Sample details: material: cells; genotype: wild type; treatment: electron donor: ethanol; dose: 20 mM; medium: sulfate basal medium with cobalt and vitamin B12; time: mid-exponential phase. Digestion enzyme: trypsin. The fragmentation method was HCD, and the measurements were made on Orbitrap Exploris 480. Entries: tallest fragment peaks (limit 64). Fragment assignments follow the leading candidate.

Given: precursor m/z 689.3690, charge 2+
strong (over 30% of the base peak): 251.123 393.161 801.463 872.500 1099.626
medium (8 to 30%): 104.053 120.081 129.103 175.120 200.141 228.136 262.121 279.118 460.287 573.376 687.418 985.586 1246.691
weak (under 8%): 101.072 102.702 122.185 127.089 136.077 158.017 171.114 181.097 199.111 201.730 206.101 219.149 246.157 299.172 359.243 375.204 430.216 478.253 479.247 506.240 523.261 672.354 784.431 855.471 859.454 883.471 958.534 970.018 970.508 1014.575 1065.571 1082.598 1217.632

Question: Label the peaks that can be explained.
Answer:
m/z 104.053: immonium M
m/z 120.081: immonium F
m/z 175.120: y1
m/z 200.141: int NL-CO
m/z 228.136: int NL
m/z 246.157: y2
m/z 251.123: a2
m/z 262.121: int FN
m/z 279.118: b2
m/z 299.172: int NLA
m/z 359.243: y3
m/z 375.204: int FNL
m/z 393.161: b3
m/z 460.287: y4
m/z 478.253: a4
m/z 506.240: b4
m/z 573.376: y5
m/z 687.418: y6
m/z 784.431: y7-NH3
m/z 801.463: y7
m/z 855.471: y8-NH3
m/z 872.500: y8
m/z 985.586: y9
m/z 1082.598: y10-NH3
m/z 1099.626: y10
m/z 1246.691: y11

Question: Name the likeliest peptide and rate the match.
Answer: MFNLANNLTLAR
Reliability: highly likely

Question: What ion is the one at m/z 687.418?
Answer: m/z 687.418 corresponds to y6, i.e. the last 6 residues (NLTLAR), charge 1+.

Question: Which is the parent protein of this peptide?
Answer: CDP-diacylglycerol--glycerol-3-phosphate 3-phosphatidyltransferase (pgsA, A0A4P6HK65, Solidesulfovibrio carbinolicus), residues 1 to 12.